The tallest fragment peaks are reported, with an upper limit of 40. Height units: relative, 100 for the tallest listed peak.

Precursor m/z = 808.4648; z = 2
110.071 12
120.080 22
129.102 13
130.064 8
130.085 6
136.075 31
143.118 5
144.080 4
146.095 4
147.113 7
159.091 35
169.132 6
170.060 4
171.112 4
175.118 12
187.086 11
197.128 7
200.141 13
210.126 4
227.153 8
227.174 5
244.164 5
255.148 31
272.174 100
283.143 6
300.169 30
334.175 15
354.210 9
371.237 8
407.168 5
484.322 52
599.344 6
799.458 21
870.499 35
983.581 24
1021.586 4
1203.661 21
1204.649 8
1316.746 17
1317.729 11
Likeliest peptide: WILGYLASIDLPVR, 0.99
Modifications: none
Molecular formula: C78H122N18O19
Calculated mass: 1614.9134 Da
Intensity explained: 70%
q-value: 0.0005
Source protein: Phosphomannomutase (DASC09_009370, A0AAV5QFT5)
Measured neutral mass: 1614.915 Da
Peak labels: 136.075 is Y immonium | 143.118 is internal LG-CO | 159.091 is W immonium | 169.132 is internal PV-CO | 171.112 is internal LG | 175.118 is y1+ | 197.128 is internal PV | 227.174 is internal IL | 272.174 is a2+ | 300.169 is b2+ | 334.175 is internal LGY | 354.210 is y3-NH3+ | 371.237 is y3+ | 484.322 is y4+ | 599.344 is y5+ | 799.458 is y7+ | 870.499 is y8+ | 983.581 is y9+ | 1203.661 is y11+ | 1316.746 is y12+

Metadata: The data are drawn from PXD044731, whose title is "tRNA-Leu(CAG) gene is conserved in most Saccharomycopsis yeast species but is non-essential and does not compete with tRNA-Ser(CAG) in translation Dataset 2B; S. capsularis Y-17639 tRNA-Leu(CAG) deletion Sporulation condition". The specimen is from Saccharomycopsis capsularis. Sample conditions: strain: NRRL Y-17639; genotype: tRNA-Leu(CAG) deletion; material: cells; treatment: sporulation condition; medium: YM agar; time: 24 days at 25 °C. Digest: trypsin. The mass spectrometer used for acquisition was Q Exactive. The software merged each recognised isotope cluster into one peak at charge 1.